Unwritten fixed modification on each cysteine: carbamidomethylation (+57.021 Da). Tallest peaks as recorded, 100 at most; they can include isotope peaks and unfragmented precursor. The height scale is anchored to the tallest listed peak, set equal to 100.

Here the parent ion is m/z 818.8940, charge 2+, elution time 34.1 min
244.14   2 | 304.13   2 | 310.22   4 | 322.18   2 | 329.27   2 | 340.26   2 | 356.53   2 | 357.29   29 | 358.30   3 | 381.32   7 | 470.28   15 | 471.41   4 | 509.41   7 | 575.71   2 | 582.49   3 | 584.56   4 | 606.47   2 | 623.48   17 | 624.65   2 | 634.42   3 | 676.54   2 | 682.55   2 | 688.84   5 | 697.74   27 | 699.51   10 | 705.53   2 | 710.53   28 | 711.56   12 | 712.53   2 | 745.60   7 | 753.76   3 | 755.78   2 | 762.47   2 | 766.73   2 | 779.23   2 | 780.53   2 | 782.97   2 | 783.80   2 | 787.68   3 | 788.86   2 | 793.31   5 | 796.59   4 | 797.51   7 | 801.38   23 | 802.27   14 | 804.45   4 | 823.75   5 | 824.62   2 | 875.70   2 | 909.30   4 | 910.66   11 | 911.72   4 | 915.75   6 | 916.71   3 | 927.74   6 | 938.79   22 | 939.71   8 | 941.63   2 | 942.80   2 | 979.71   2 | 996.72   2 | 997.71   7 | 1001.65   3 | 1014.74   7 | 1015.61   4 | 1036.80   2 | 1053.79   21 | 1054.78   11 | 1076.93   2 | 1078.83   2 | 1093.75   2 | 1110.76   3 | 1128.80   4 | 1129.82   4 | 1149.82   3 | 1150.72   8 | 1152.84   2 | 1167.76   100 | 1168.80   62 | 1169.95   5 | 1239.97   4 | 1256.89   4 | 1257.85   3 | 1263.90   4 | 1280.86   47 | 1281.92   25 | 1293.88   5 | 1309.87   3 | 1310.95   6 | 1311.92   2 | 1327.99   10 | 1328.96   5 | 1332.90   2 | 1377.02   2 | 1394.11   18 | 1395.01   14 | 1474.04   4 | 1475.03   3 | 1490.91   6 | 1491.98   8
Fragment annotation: {"310.22": "y2", "381.32": "y3", "509.41": "y4", "623.48": "y5", "710.53": "y6", "823.75": "y7", "938.79": "y8", "1053.79": "y9", "1167.76": "y10", "1280.86": "y11", "1394.11": "y12", "697.74": "y12(2+)", "357.29": "b3", "470.28": "b4", "699.51": "b6", "927.74": "b8", "1014.74": "b9", "1128.80": "b10", "1256.89": "b11", "1327.99": "b12", "1490.91": "b13", "1149.82": "y10-18", "1150.72": "y10-17", "340.26": "b3-17", "682.55": "b6-17", "796.59": "b7-18", "797.51": "b7-17", "910.66": "b8-17", "996.72": "b9-18", "997.71": "b9-17", "1110.76": "b10-18", "1309.87": "b12-18", "358.30": "b3 isotope", "471.41": "b4 isotope", "624.65": "y5 isotope", "711.56": "y6 isotope", "824.62": "y7 isotope", "911.72": "b8-17 isotope", "939.71": "y8 isotope", "1015.61": "b9 isotope", "1054.78": "y9 isotope", "1168.80": "y10 isotope", "1257.85": "b11 isotope", "1281.92": "y11 isotope", "1328.96": "b12 isotope", "1395.01": "y12 isotope"}
Shortlist: {"NELINDDLSNQAYK": "99%"}
Modified residues: none | Elemental formula: C69H109N19O27 | Precursor error: -0.4 ppm | Explained intensity: 76% | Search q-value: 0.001 | Source protein: Glucose-6-phosphate isomerase (pgi, Q6MTA3) | Observed mass: 1635.773 Da | Order taken from the database: N1-E2

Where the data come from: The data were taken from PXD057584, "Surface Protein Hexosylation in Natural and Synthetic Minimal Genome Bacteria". Species listed for the study: Mycoplasmoides genitalium G37 and Mycoplasma mycoides subsp. capri str. GM12. The sample: strain: JCVI-Syn3A; material: membrane-enriched cell fraction; genotype: synthetic minimal genome; medium: SP4 medium with 3 mg/mL maltose; time: stationary phase; extract: trypsin/Lys-C digest, C18 cleanup. The proteins underwent trypsin digestion. The instrument in this experiment was LTQ Orbitrap Velos Pro. Fragment masses are of low resolution, good to about 0.5 m/z.